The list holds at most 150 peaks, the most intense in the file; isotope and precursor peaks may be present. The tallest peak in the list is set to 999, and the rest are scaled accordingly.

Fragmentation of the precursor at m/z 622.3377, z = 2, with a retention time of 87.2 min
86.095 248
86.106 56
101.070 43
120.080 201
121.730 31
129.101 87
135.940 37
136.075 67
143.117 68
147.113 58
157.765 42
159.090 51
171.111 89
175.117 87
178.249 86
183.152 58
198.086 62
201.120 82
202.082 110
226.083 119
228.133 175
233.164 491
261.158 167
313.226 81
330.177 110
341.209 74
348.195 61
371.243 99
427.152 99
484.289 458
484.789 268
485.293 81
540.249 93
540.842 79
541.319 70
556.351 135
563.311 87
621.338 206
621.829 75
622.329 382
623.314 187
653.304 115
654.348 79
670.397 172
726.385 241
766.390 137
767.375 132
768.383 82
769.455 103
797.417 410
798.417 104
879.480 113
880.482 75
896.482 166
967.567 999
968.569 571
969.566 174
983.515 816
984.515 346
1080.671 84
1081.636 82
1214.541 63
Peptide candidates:
1. FISVAYTLSSR	0.99
Chemical formula: C57H90N14O17
Mass error: +0.0 ppm
Matched intensity: 37%
Cleavages seen: 6 of 10
Ions assigned: 175.117 y1+; 563.311 y5+; 726.385 y6+; 797.417 y7+; 896.482 y8+; 983.515 y9+; 261.158 b2+; 348.195 b3+; 330.177 b3-H2O+; 233.164 a2+; 143.117 int VA-CO; 171.111 int VA; 86.095 immonium L/I; 120.080 immonium F; 136.075 immonium Y; 798.417 y7+ isotope; 984.515 y9+ isotope

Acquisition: Recorded for this sample: organism: Saccharomyces cerevisiae. Enzyme used for proteolysis: trypsin. Fragment ions were generated by HCD.